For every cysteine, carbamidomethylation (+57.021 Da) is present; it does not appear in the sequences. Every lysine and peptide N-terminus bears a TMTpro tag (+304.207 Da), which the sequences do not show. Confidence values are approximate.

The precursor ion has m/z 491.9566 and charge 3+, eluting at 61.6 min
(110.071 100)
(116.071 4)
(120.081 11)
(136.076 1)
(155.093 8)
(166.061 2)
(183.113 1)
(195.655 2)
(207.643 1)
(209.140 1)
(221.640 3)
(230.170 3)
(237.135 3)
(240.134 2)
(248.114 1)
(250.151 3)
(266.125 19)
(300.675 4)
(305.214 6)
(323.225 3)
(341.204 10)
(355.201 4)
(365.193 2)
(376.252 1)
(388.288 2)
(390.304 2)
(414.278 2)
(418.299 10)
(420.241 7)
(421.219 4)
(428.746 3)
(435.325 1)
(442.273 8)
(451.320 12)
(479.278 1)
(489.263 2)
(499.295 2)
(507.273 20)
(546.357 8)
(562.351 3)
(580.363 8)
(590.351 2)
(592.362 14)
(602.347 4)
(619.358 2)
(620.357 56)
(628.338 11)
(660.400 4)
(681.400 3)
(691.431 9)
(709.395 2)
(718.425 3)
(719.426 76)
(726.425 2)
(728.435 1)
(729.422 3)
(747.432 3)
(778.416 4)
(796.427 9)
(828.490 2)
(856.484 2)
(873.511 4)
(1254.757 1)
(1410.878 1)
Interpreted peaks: [(451.320, "y1"), (580.363, "y2"), (418.299, "b1"), (546.357, "b2"), (660.400, "b3"), (747.432, "b4"), (562.351, "y2-H2O"), (729.422, "b4-H2O"), (390.304, "a1"), (120.081, "imm(F)"), (305.214, "cleaved tag")]
Rank 1: IQNSFEK
Certainty: 0.90
PTMs: only the fixed ones; Calculated mass: 1472.8484 Da; Mass error: -0.3 ppm; Share of listed intensity explained: 14%; Cleavages seen: 6 of 6; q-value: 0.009; Protein: Glycogen debranching enzyme (Agl, A6HVA9); Protein's organism: Rattus norvegicus; Precursor neutral mass: 1472.848 Da

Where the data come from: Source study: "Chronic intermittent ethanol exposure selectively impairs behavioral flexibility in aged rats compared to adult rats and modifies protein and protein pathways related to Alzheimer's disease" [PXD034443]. Organism(s): Rattus norvegicus. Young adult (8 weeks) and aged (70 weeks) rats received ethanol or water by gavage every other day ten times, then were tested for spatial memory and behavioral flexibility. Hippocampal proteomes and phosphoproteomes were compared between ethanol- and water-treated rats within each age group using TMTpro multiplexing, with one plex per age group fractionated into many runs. Experimental condition: material: hippocampus; time: young adult (8 weeks old at start); tmt mix: ethanol gavage and water gavage rats; fraction: 7. Protease: trypsin. The instrument used was Q Exactive HF.